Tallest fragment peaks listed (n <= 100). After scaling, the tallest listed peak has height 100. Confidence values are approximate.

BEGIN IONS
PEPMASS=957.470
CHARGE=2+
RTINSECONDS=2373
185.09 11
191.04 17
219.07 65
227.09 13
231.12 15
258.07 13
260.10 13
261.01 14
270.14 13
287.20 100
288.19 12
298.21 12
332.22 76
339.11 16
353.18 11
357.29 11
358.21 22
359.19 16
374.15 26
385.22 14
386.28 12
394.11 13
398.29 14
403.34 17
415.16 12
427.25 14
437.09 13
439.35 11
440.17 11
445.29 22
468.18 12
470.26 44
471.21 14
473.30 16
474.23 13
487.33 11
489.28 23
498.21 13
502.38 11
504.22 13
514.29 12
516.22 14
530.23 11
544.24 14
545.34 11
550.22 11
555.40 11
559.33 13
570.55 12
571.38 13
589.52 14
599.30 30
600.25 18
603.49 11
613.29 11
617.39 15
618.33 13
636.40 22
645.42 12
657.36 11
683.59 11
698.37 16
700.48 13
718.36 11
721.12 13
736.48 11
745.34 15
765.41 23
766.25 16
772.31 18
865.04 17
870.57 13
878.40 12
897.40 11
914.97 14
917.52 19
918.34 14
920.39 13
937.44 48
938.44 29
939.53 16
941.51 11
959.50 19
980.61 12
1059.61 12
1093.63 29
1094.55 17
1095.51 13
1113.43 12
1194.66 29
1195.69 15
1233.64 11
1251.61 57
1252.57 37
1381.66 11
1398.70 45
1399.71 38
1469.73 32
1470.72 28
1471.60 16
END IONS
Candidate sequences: {"SMIIAFGTGVGDEFNVEK": "very strong"}
Modified residues: none
Chemical formula: C85H132N20O28S
Calculated mass: 1912.9241 Da
Bonds covered: 12 of 17
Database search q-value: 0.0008
Observed mass: 1912.925 Da
Order taken from the database: S1-M2, G11-D12, N15-K18
Fragment matches: 191.04 -> a2; 219.07 -> b2; 332.22 -> b3; 357.29 -> y3-H2O; 358.21 -> y3-NH3; 427.25 -> b4-H2O; 445.29 -> b4; 489.28 -> y4; 516.22 -> b5; 636.40 -> y5; 645.42 -> b6-H2O; 765.41 -> y6; 878.40 -> b9; 920.39 -> y8-NH3; 937.44 -> y8; 938.44 -> y8 M+1; 959.50 -> b10-H2O; 1093.63 -> y10; 1094.55 -> y10 M+1; 1194.66 -> y11; 1195.69 -> y11 M+1; 1233.64 -> y12-H2O; 1251.61 -> y12; 1252.57 -> y12 M+1; 1381.66 -> y13-NH3; 1398.70 -> y13; 1399.71 -> y13 M+1; 1469.73 -> y14; 1470.72 -> y14 M+1

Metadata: The sample: organism: enrichment culture (Acetobacterium wieringae and Comamonas sp.); material: cells; medium: H2/bicarbonate minimal medium; treatment: isoprene; time: 10 days. Cleaved with trypsin. Mass spectrometer Orbitrap Fusion Lumos, fragmentation HCD. The fragment scans are low resolution (about ±0.5 m/z).